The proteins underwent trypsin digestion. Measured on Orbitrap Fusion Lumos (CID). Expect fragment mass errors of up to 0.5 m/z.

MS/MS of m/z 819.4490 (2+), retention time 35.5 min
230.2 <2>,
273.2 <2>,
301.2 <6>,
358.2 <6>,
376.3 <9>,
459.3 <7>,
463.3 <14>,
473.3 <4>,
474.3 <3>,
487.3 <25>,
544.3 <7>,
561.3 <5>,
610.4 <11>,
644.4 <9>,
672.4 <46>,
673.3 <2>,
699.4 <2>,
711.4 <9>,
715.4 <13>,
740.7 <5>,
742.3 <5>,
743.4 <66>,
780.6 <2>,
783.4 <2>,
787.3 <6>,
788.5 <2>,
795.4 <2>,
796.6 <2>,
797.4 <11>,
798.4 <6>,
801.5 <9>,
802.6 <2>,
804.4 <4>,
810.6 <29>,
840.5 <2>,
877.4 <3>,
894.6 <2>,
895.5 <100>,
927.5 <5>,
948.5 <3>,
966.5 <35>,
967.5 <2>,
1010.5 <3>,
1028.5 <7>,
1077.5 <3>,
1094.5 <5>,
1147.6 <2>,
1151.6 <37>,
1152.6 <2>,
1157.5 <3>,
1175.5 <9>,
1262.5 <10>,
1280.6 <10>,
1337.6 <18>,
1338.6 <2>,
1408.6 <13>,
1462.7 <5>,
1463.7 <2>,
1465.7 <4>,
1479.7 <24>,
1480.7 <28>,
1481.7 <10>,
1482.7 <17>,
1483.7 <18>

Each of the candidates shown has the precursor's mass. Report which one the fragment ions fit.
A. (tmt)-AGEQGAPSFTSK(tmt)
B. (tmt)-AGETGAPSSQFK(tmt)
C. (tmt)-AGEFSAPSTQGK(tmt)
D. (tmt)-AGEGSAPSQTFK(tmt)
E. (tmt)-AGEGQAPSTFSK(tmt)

E fits best.

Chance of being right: 99%
Assigned peaks: 273.2 [a1], 301.2 [b1], 376.3 [y1], 459.3 [a3], 463.3 [y2], 487.3 [b3], 544.3 [b4], 610.4 [y3], 644.4 [a5], 672.4 [b5], 673.3 [b5 13C], 711.4 [y4], 715.4 [a6], 743.4 [b6], 798.4 [y5], 810.6 [precursor-H2O++], 840.5 [b7], 877.4 [y6-H2O], 895.5 [y6], 927.5 [b8], 948.5 [y7-H2O], 966.5 [y7], 967.5 [y7 13C], 1010.5 [b9-H2O], 1028.5 [b9], 1077.5 [y8-NH3], 1094.5 [y8], 1147.6 [a10], 1151.6 [y9], 1152.6 [y9 13C], 1157.5 [b10-H2O], 1175.5 [b10], 1262.5 [b11], 1280.6 [y10], 1337.6 [y11], 1338.6 [y11 13C]